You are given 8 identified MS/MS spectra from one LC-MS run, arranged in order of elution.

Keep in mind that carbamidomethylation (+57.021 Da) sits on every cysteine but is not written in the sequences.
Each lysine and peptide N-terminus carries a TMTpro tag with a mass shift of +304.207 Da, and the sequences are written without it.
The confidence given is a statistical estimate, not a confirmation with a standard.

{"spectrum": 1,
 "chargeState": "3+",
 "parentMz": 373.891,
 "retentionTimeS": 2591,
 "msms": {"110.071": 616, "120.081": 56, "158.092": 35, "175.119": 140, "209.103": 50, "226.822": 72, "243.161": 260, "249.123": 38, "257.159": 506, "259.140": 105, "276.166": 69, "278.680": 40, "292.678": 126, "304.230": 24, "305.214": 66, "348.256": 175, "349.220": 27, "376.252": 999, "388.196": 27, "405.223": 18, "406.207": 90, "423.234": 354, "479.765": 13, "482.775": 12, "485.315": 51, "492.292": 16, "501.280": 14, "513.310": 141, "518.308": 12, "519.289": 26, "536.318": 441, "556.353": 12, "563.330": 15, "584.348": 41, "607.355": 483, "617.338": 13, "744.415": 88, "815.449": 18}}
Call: AHALFTR (almost certain, 99%)
PTMs: only the fixed ones; Intensity explained: 90%
Assigned peaks:
| m/z | ion |
|---|---|
| 376.252 | b1+ |
| 110.071 | Imm-H |
| 257.159 | b2++ |
| 607.355 | y5+ |
| 536.318 | y4+ |
| 423.234 | y3+ |
| 348.256 | a1+ |
| 513.310 | b2+ |
| 175.119 | y1+ |
| 292.678 | b3++ |
| 259.140 | y2-NH3+ |
| 406.207 | y3-NH3+ |
| 744.415 | y6+ |
| 276.166 | y2+ |
| 305.214 | tag ion |
| 120.081 | Imm-F |
| 485.315 | a2+ |
| 209.103 | int HA |
| 584.348 | b3+ |
| 249.123 | int FT |
| 158.092 | y1-NH3+ |
| 349.220 | b4++ |
| 519.289 | y4-NH3+ |
| 405.223 | y3-H2O+ |
| 518.308 | y4-H2O+ |
| 556.353 | a3+ |

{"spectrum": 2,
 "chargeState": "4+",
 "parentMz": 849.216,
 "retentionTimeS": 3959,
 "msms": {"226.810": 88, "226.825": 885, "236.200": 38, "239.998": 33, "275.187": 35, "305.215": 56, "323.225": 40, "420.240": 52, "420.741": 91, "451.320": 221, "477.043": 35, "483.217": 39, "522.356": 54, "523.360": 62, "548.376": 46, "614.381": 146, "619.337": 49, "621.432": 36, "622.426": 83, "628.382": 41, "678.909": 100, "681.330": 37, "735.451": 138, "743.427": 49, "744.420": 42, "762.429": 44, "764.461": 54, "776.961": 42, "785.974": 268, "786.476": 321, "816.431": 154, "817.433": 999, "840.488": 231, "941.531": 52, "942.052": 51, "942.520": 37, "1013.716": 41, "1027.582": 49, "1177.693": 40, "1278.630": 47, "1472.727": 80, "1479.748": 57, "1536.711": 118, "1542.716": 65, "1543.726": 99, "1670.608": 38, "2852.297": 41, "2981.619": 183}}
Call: KGYIANTLTPNVGDANSQTPEYK (highly likely, 90%)
PTMs: only the fixed ones; Intensity explained: 32%
Assigned peaks:
| m/z | ion |
|---|---|
| 786.476 | b9++ M+1 |
| 785.974 | b9++ |
| 840.488 | y4+ |
| 451.320 | y1+ |
| 614.381 | y2+ |
| 735.451 | b8++ |
| 678.909 | b7++ |
| 420.741 | y4++ |
| 305.215 | tag ion |
| 941.531 | y5+ |
| 743.427 | y3+ |
| 776.961 | b9-H2O++ |
| 628.382 | b6++ |
| 483.217 | int PNVGD |

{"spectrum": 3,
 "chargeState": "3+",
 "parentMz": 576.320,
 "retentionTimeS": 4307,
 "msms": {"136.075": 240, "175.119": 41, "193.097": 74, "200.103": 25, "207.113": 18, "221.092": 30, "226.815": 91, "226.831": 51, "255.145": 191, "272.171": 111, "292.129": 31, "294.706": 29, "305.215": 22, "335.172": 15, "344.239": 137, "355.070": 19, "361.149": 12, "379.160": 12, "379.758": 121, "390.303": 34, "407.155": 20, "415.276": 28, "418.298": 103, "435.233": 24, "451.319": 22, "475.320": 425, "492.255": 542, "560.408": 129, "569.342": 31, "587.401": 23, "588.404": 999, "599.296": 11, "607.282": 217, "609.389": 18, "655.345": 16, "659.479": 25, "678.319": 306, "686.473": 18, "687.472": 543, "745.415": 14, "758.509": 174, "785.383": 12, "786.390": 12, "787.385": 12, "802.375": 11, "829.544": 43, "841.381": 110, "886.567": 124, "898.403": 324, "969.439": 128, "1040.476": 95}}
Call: IGIVAAGYADGYPR (almost certain, 99%)
PTMs: only the fixed ones; Intensity explained: 87%
Assigned peaks:
| m/z | ion |
|---|---|
| 588.404 | b3+ |
| 687.472 | b4+ |
| 492.255 | y4+ |
| 475.320 | b2+ |
| 898.403 | y8+ |
| 678.319 | y6+ |
| 136.075 | Imm-Y |
| 607.282 | y5+ |
| 255.145 | y2-NH3+ |
| 758.509 | b5+ |
| 560.408 | a3+ |
| 969.439 | y9+ |
| 886.567 | b7+ |
| 272.171 | y2+ |
| 841.381 | y7+ |
| 418.298 | b1+ |
| 1040.476 | y10+ |
| 193.097 | int GY-CO |
| 829.544 | b6+ |
| 175.119 | y1+ |
| 390.303 | a1+ |
| 292.129 | int AGY |
| 221.092 | int GY |
| 659.479 | a4+ |
| 200.103 | int AAG |
| 435.233 | y3+ |
| 305.215 | tag ion |
| 407.155 | int GYAD |

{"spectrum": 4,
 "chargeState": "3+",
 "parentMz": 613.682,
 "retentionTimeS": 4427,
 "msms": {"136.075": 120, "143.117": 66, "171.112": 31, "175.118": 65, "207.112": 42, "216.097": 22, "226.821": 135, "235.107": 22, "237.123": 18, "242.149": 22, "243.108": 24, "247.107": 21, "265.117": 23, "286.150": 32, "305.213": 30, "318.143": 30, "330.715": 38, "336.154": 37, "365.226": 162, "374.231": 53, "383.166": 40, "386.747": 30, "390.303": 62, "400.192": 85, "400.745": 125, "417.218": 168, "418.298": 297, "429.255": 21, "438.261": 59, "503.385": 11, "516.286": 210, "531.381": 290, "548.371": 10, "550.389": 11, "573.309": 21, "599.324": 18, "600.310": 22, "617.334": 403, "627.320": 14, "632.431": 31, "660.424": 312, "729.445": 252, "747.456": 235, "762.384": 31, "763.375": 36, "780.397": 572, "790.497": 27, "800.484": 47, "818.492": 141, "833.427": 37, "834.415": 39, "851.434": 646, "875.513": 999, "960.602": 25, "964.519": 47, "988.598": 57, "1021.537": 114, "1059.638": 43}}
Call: LLESAGIAYTVNQR (almost certain, 99%)
PTMs: only the fixed ones; Intensity explained: 89%
Assigned peaks:
| m/z | ion |
|---|---|
| 875.513 | b6+ |
| 851.434 | y7+ |
| 780.397 | y6+ |
| 617.334 | y5+ |
| 660.424 | b3+ |
| 418.298 | b1+ |
| 531.381 | b2+ |
| 729.445 | b4-H2O+ |
| 747.456 | b4+ |
| 516.286 | y4+ |
| 417.218 | y3+ |
| 818.492 | b5+ |
| 136.075 | Imm-Y |
| 1021.537 | y9+ |
| 400.192 | y3-NH3+ |
| 143.117 | int GI-CO |
| 175.118 | y1+ |
| 390.303 | a1+ |
| 988.598 | b7+ |
| 964.519 | y8+ |
| 800.484 | b5-H2O+ |
| 1059.638 | b8+ |
| 207.112 | int AY-CO |
| 834.415 | y7-NH3+ |
| 336.154 | int AYT |
| 833.427 | y7-H2O+ |
| 763.375 | y6-NH3+ |
| 286.150 | y2-NH3+ |
| 632.431 | a3+ |
| 171.112 | int GI |
| 762.384 | y6-H2O+ |
| 318.143 | int AYT-H2O |
| 305.213 | tag ion |
| 790.497 | a5+ |
| 960.602 | a7+ |
| 243.108 | int NQ |
| 265.117 | int YT |
| 216.097 | int SAG |
| 235.107 | int AY |
| 242.149 | int AGI |
| 600.310 | y5-NH3+ |
| 247.107 | int YT-H2O |
| 237.123 | int YT-CO |
| 599.324 | y5-H2O+ |
| 503.385 | a2+ |

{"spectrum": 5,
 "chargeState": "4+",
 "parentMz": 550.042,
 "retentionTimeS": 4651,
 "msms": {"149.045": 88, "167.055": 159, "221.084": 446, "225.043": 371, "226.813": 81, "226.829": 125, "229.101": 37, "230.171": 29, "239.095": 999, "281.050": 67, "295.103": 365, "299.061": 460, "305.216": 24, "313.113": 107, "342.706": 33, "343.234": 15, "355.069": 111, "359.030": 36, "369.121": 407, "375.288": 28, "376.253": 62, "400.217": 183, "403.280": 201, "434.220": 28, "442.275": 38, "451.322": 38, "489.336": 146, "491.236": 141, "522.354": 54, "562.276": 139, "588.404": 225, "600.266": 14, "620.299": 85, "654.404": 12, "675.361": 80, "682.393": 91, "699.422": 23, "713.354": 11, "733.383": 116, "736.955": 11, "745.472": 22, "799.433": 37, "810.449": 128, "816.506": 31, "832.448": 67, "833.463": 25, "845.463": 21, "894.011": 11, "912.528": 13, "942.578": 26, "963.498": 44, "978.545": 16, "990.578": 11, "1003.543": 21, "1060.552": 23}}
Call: VFMQPASEGTGIIAGGAMR (highly likely, 90%)
PTMs: only the fixed ones; Intensity explained: 11%
Assigned peaks:
| m/z | ion |
|---|---|
| 491.236 | y5+ |
| 562.276 | y6+ |
| 810.449 | b4+ |
| 682.393 | b3+ |
| 675.361 | y7+ |
| 434.220 | y4+ |
| 305.216 | tag ion |
| 845.463 | y9+ |
| 1003.543 | y11+ |
| 978.545 | b6+ |
| 654.404 | a3+ |

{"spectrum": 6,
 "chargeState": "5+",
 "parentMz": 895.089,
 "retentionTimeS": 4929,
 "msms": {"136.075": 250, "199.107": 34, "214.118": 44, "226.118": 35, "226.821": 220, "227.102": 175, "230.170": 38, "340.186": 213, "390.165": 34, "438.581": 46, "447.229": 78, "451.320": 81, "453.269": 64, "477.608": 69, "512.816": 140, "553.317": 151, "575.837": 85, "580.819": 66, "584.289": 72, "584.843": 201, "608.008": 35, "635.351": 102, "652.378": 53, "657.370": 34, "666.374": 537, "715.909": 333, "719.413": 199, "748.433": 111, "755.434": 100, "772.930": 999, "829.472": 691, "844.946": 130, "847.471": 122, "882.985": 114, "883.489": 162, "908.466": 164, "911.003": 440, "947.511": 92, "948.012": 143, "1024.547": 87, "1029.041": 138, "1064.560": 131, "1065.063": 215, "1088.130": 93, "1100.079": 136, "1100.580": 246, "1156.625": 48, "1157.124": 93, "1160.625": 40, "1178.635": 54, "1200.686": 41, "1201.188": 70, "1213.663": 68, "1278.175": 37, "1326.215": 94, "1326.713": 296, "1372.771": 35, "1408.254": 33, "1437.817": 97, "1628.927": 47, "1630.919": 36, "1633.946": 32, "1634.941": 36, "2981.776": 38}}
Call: KTADGSYVNLYPELLAAYEAGQAPKPNIHGNTR (almost certain, 99%)
PTMs: only the fixed ones; Intensity explained: 74%
Assigned peaks:
| m/z | ion |
|---|---|
| 772.930 | b9++ |
| 829.472 | b10++ |
| 666.374 | b7++ |
| 911.003 | b11++ |
| 715.909 | b8++ |
| 136.075 | Imm-Y |
| 1100.580 | y18++ M+1 |
| 1065.063 | y17++ M+1 |
| 340.186 | y6-H2O++ |
| 584.843 | b6++ |
| 719.413 | y10++ |
| 227.102 | int PE |
| 908.466 | y8+ |
| 883.489 | y14++ M+1 |
| 948.012 | y15++ M+1 |
| 512.816 | b4++ |
| 1029.041 | y16++ |
| 1100.079 | y18++ |
| 1064.560 | y17++ |
| 847.471 | y13++ |
| 882.985 | y14++ |
| 1437.817 | y10+ |
| 1326.215 | y22++ |
| 1157.124 | y19++ M+1 |
| 947.511 | y15++ |
| 575.837 | b6-H2O++ |
| 447.229 | y4+ |
| 584.289 | y5+ |
| 453.269 | int PELL |
| 1156.625 | y19++ |
| 214.118 | int VN |
| 390.165 | int YPE |
| 199.107 | int PE-CO |
| 657.370 | b7-H2O++ |

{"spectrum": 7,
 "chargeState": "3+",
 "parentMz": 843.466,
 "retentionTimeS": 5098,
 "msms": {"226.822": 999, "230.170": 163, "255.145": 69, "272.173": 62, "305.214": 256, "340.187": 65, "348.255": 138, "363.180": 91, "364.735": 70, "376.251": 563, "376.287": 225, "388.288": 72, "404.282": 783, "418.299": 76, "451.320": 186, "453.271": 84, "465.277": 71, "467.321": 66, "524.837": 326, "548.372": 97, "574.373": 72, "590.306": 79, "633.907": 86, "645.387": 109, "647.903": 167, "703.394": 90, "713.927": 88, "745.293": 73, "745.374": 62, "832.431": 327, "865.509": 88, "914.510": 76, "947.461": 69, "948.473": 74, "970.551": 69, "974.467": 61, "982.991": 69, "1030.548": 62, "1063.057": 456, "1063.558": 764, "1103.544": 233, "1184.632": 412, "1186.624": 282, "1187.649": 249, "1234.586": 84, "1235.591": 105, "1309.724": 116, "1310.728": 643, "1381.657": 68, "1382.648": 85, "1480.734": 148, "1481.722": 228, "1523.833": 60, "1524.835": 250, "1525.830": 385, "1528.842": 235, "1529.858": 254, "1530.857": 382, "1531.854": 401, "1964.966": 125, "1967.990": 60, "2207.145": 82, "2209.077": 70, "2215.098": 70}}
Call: VPKDVFMGVDELQVGMR (almost certain, 99%)
PTMs: only the fixed ones; Intensity explained: 37%
Assigned peaks:
| m/z | ion |
|---|---|
| 404.282 | b1+ |
| 1063.558 | y16++ M+1 |
| 1063.057 | y16++ |
| 832.431 | y7+ |
| 524.837 | b4++ |
| 305.214 | tag ion |
| 1103.544 | y10+ |
| 376.287 | a1+ |
| 647.903 | b6++ |
| 1480.734 | y13+ |
| 645.387 | int PKD |
| 1235.591 | y11+ M+1 |
| 363.180 | y3+ |
| 703.394 | y6+ |
| 1234.586 | y11+ |
| 590.306 | y5+ |
| 948.473 | y8+ M+1 |
| 574.373 | b5++ |
| 947.461 | y8+ |
| 1381.657 | y12+ |
| 467.321 | b3++ |

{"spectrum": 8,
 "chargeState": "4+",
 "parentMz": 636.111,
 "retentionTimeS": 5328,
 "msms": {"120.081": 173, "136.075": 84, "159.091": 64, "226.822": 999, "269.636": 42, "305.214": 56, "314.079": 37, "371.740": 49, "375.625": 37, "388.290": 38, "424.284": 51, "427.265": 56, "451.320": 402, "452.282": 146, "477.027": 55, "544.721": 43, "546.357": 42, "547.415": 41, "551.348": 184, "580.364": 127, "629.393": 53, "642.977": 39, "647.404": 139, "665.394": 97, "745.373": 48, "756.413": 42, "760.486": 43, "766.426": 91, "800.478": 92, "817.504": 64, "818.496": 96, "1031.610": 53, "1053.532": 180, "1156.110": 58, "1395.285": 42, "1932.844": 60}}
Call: AGLTLGVDPLGGSGIEYWK (highly likely, 90%)
PTMs: only the fixed ones; Intensity explained: 28%
Assigned peaks:
| m/z | ion |
|---|---|
| 451.320 | y1+ |
| 647.404 | b4+ |
| 800.478 | y3+ |
| 136.075 | Imm-Y |
| 159.091 | Imm-W |
| 817.504 | b6+ |
| 305.214 | tag ion |
| 629.393 | b4-H2O+ |
| 1031.610 | b8+ |
| 760.486 | b5+ |
| 546.357 | b3+ |

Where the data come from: The peptides come from proteins digested with trypsin. Source instrument: Orbitrap Fusion Lumos.